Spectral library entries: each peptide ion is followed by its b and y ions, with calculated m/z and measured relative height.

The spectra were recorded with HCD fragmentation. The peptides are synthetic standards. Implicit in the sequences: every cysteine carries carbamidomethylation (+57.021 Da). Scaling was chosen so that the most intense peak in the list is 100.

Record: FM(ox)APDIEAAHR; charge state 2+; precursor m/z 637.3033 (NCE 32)
(175.119 : 18) "y1"|(295.111 : 51) "b2"|(312.178 : 4) "y2"|(366.148 : 23) "b3"|(383.215 : 4) "y3"|
(454.252 : 14) "y4"|(454.733 : 24) "y8 2+"|(490.251 : 13) "y9 2+"|(563.769 : 5) "y10 2+"|(583.295 : 13) "y5"|
(696.379 : 19) "y6"|(811.406 : 12) "y7"|(908.458 : 100) "y8"|(979.496 : 68) "y9"

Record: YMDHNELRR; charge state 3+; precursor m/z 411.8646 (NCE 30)
(175.119 : 18) "y1"|(222.656 : 13) "y3 2+"|(295.111 : 2) "b2"|(331.220 : 1) "y2"|(344.198 : 7) "y5 2+"|
(410.138 : 1) "b3"|(412.728 : 100) "y6 2+"|(444.304 : 3) "y3"|(470.241 : 58) "y7 2+"|(535.762 : 65) "y8 2+"|
(573.347 : 1) "y4"|(687.390 : 3) "y5"|(790.282 : 1) "b6"

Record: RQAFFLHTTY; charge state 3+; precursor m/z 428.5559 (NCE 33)
(182.081 : 50) "y1"|(285.167 : 41) "b2"|(356.204 : 100) "b3"|(450.746 : 11) "b7 2+"|(501.269 : 6) "b8 2+"|
(503.272 : 41) "b4"|(521.235 : 13) "y4"|(634.320 : 7) "y5"|(650.341 : 24) "b5"|(763.425 : 52) "b6"|
(781.388 : 4) "y6"|(900.484 : 3) "b7"

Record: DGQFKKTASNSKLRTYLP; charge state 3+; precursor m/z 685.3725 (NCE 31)
(116.071 : 100) "y1"|(229.155 : 11) "y2"|(301.114 : 12) "b3"|(448.183 : 5) "b4"|(646.833 : 9) "b12 2+"|
(649.367 : 7) "y5"|(675.872 : 12) "y12 2+"|(739.920 : 9) "y13 2+"|(762.451 : 16) "y6"|(803.967 : 9) "y14 2+"|
(831.950 : 13) "b15 2+"|(877.502 : 5) "y15 2+"|(913.481 : 41) "b16 2+"|(970.023 : 88) "b17 2+"|(970.042 : 88) "y17 2+"

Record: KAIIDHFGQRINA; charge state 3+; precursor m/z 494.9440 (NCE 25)
(200.139 : 5) "b2"|(204.098 : 3) "y2"|(313.223 : 3) "b3"|(339.700 : 23) "b6 2+"|(403.219 : 11) "y7 2+"|
(413.235 : 13) "b7 2+"|(426.307 : 1) "b4"|(441.745 : 3) "b8 2+"|(471.749 : 17) "y8 2+"|(473.283 : 3) "y4"|
(505.775 : 1) "b9 2+"|(529.262 : 8) "y9 2+"|(541.334 : 10) "b5"|(583.825 : 2) "b10 2+"|(585.804 : 16) "y10 2+"|
(601.342 : 5) "y5"|(640.367 : 3) "b11 2+"|(642.346 : 49) "y11 2+"|(658.363 : 42) "y6"|(677.865 : 100) "y12 2+"|
(697.389 : 4) "b12 2+"|(805.432 : 19) "y7"|(942.490 : 1) "y8"|(1057.517 : 1) "y9"

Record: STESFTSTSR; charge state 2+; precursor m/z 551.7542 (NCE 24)
(175.119 : 2) "y1"|(189.087 : 37) "b2"|(262.151 : 9) "y2"|(276.143 : 1) "y5 2+"|(318.130 : 11) "b3"|
(349.677 : 1) "y6 2+"|(363.199 : 12) "y3"|(393.193 : 1) "y7 2+"|(405.162 : 11) "b4"|(450.231 : 32) "y4"|
(457.714 : 9) "y8 2+"|(508.238 : 6) "y9 2+"|(551.278 : 100) "y5"|(653.278 : 3) "b6"|(698.347 : 37) "y6"|
(740.310 : 1) "b7"|(785.379 : 81) "y7"|(841.357 : 1) "b8"|(914.421 : 60) "y8"|(1015.469 : 1) "y9"

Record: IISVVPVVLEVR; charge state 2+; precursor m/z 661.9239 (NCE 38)
(175.119 : 15) "y1"|(227.175 : 37) "b2"|(274.187 : 25) "y2"|(314.207 : 23) "b3"|(403.230 : 3) "y3"|
(406.255 : 6) "y7 2+"|(413.276 : 5) "b4"|(455.790 : 1) "y8 2+"|(512.344 : 1) "b5"|(516.314 : 4) "y4"|
(609.397 : 1) "b6"|(615.382 : 8) "y5"|(714.451 : 4) "y6"|(811.504 : 100) "y7"|(910.572 : 20) "y8"|
(1009.640 : 6) "y9"|(1096.672 : 49) "y10"|(1209.757 : 2) "y11"

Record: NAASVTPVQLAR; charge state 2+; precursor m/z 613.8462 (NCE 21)
(175.119 : 2) "y1"|(186.087 : 49) "b2"|(246.156 : 3) "y2"|(257.124 : 42) "b3"|(342.214 : 1) "y6 2+"|
(344.156 : 26) "b4"|(359.240 : 3) "y3"|(392.737 : 2) "y7 2+"|(442.272 : 1) "y8 2+"|(443.225 : 13) "b5"|
(485.788 : 1) "y9 2+"|(487.299 : 3) "y4"|(521.306 : 14) "y10 2+"|(544.273 : 21) "b6"|(556.825 : 2) "y11 2+"|
(586.367 : 1) "y5"|(641.325 : 1) "b7"|(683.420 : 76) "y6"|(784.468 : 100) "y7"|(868.452 : 1) "b9"|
(883.536 : 34) "y8"|(970.568 : 68) "y9"|(981.536 : 1) "b10"|(1041.605 : 29) "y10"|(1052.573 : 1) "b11"